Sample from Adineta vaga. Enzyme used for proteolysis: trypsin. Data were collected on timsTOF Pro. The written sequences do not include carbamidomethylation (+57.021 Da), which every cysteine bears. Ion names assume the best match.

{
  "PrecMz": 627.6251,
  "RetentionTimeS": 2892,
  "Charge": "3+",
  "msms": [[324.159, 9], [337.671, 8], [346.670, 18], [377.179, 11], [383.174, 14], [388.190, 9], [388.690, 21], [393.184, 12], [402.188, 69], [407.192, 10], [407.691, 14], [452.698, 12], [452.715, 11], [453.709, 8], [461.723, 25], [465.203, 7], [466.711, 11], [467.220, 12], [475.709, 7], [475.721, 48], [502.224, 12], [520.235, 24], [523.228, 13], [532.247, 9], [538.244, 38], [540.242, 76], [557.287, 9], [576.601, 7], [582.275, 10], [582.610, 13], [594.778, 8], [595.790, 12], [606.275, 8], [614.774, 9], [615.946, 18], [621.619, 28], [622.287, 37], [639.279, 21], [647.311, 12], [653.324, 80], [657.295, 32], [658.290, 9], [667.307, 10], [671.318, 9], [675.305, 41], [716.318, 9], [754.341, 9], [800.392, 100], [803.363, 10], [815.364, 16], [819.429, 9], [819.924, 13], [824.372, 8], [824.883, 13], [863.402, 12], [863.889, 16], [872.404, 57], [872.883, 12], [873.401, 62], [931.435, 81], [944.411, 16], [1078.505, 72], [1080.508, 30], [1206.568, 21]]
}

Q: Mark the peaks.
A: y3 at 377.179; b7-H2O(2+) at 393.184; b7(2+) at 402.188; b8-H2O(2+) at 466.711; b8(2+) at 475.721; b5-H2O at 520.235; b5 at 538.244; y4 at 540.242; y9-H2O(2+) at 594.778; b10(2+) at 614.774; parent-H2O(3+) at 621.619; a6 at 647.311; y5 at 653.324; b6-H2O at 657.295; b11(2+) at 671.318; b6 at 675.305; y6 at 800.392; b7 at 803.363; y13-NH3(2+) at 815.364; y14-H2O(2+) at 863.402; y14-NH3(2+) at 863.889; y14(2+) at 872.404; y7 at 931.435; y8 at 1078.505; y9 at 1206.568

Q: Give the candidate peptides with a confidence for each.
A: HPMATHQFMFLYSDR - 99%

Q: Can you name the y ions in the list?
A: y3, y4, y5, y6, y7, y8, y9 and y14.

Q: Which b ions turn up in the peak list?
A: b5, b6, b7, b8, b10 and b11.

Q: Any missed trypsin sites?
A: No missed cleavages.